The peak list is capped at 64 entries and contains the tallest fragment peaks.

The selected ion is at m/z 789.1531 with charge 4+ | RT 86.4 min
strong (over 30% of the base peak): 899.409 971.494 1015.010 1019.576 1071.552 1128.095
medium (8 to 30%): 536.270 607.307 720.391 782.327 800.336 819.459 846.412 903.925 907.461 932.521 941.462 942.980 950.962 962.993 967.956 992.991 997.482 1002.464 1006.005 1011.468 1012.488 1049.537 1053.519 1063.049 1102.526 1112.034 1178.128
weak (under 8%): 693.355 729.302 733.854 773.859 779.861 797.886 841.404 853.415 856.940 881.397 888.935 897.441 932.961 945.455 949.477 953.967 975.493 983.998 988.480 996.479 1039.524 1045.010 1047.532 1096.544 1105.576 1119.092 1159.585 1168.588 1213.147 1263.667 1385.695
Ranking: unknown

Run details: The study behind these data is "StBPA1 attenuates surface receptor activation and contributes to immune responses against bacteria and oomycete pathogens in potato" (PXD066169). organism=Solanum tuberosum. Recorded for this sample: material: recombinant protein (GST-StBPA) in vitro kinase reaction; treatment: MBP-StBAK1 kinase domain. Enzyme used for proteolysis: trypsin. MS/MS acquired on Q Exactive.